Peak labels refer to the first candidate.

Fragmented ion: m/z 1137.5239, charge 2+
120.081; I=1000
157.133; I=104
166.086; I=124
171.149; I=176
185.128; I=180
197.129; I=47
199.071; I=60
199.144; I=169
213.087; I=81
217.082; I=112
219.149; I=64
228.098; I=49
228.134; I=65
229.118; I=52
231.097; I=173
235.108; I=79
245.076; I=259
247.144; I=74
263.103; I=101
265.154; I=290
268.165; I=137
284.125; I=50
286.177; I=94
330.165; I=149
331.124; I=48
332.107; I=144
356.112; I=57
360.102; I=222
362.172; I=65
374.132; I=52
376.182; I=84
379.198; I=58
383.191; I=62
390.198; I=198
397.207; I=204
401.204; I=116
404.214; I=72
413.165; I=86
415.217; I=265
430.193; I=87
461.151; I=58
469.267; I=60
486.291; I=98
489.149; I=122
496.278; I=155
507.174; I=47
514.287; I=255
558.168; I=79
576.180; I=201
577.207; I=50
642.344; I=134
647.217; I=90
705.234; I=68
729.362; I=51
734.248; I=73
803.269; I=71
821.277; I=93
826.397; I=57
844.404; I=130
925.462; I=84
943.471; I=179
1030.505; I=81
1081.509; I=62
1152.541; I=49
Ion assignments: [(166.086, "y1 +F"), (265.154, "y2 +V"), (185.128, "b2 +AL"), (286.177, "b3 +T"), (415.217, "b4 +E"), (514.287, "b5 +V"), (642.344, "b6 +Q"), (844.404, "b8 +SD"), (943.471, "b9 +V"), (1030.505, "b10 +S"), (247.144, "y2-H2O"), (268.165, "b3-H2O"), (397.207, "b4-H2O"), (496.278, "b5-H2O"), (826.397, "b8-H2O"), (925.462, "b9-H2O"), (157.133, "a2"), (486.291, "a5"), (171.149, "int VV-CO"), (199.071, "int SE-H2O"), (199.144, "int VV"), (213.087, "int TE-H2O"), (217.082, "int SE"), (228.134, "int VQ"), (229.118, "int EV"), (231.097, "int TE"), (235.108, "int DF-CO"), (245.076, "int ED"), (263.103, "int DF"), (330.165, "int TEV"), (331.124, "int QSD"), (332.107, "int SED"), (360.102, "int DED"), (362.172, "int DFV"), (430.193, "int VQSD"), (461.151, "int SEDE"), (489.149, "int EDED"), (507.174, "int DEDF"), (120.081, "immonium F")]
Call: ALTEVQSDVSSASEDEDFVVF (99%)
Chemical formula: C98H148N22O40
Calculated monoisotopic mass: 2273.0223 Da
Precursor neutral mass: 2273.033 Da
Order taken from the database: A1-L2, S7-D8, S11-V19

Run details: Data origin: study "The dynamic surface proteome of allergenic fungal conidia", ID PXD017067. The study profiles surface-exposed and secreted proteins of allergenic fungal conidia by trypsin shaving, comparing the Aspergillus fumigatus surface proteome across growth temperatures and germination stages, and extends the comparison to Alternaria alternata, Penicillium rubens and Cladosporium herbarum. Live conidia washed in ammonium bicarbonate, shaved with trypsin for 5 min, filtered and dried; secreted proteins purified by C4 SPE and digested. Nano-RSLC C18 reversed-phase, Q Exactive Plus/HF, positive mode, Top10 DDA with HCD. Experimental condition: strain: CEA10; material: resting conidia. Proteins were cut into peptides with trypsin.